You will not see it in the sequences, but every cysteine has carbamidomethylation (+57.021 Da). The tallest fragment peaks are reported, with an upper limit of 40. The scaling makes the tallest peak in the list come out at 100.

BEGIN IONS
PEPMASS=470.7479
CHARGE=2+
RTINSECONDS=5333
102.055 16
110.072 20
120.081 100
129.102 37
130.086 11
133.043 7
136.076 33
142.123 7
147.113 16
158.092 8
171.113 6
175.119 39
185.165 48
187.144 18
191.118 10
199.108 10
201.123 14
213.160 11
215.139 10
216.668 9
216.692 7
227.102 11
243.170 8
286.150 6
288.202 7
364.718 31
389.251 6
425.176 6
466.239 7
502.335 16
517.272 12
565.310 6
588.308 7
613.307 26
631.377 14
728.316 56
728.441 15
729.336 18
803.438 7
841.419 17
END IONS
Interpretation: VLDFYQR
Probability correct: 99%
Formula: C44H65N11O12 | Calculated monoisotopic mass: 939.4814 Da | Precursor mass error: -0.2 ppm | Intensity explained: 41% | Bond coverage: 5 of 6 | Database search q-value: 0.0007 | From protein: Transmembrane protein 94 (TMEM94, Q12767) | Residues: 733-739 | Protein's organism: Homo sapiens | Precursor neutral mass: 939.481 Da
Assignments: imm. F 120.081; a2 185.165; y1 175.119; imm. Y 136.076; y4 613.307; y6 841.419; b2 213.160; y1-NH3 158.092; y3 466.239; y2-NH3 286.150

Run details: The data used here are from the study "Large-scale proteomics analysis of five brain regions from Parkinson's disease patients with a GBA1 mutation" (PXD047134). The analysed material came from Homo sapiens. Tissue lysed in 5% SDS, S-Trap digestion with trypsin, nanoUPLC C18 (T3 HSS) 150 min gradient, Q Exactive HFX, data-dependent acquisition Top20. Experimental condition: material: brain tissue; clinical group: control. Proteolysis was carried out with trypsin. Fragmentation | HCD.